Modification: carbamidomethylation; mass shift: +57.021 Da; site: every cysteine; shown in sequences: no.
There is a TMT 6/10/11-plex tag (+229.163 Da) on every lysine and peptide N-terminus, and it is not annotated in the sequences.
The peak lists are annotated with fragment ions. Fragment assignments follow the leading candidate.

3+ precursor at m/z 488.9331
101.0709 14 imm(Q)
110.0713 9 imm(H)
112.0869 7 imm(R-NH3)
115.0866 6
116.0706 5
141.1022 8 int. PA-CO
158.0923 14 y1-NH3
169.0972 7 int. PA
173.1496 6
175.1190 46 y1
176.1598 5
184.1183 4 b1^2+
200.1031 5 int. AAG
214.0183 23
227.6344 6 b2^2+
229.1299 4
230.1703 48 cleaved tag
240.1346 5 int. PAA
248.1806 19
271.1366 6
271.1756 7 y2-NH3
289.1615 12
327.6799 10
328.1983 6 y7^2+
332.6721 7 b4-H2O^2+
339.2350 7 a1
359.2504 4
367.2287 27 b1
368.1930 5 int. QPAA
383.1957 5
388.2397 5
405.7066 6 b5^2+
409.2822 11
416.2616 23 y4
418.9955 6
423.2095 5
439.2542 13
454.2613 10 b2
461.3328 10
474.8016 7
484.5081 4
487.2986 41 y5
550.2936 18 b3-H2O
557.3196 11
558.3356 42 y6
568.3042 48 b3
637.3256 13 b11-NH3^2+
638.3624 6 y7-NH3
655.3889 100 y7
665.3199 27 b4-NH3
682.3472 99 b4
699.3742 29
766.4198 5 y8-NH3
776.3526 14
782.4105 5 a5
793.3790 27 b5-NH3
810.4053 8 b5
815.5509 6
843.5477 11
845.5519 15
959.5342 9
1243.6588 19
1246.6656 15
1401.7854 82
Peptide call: HSNNQPAAGALR
Reliability: very high
Modifications: only the fixed ones
Calculated monoisotopic mass: 1463.7796 Da
Mass error: -1.5 ppm
Backbone bonds with an ion: 9 of 11
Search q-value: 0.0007
From protein: Selenocysteine insertion sequence-binding protein 2-like (SECISBP2L, Q93073)
Residues: 279-290
Protein's organism: Homo sapiens

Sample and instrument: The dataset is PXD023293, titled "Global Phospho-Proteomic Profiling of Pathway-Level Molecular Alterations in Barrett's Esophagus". Biological source: Homo sapiens. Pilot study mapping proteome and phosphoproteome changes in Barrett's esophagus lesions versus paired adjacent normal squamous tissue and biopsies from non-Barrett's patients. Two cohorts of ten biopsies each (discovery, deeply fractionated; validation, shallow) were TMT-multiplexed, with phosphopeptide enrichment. Recorded for this sample: material: esophageal biopsy; multiplexed: Barrett's esophagus, paired adjacent normal and non-Barrett's control biopsies. Peptides were produced with trypsin as the protease. Recorded on Q Exactive HF-X. Note that fragments of known charge are reported as if singly charged.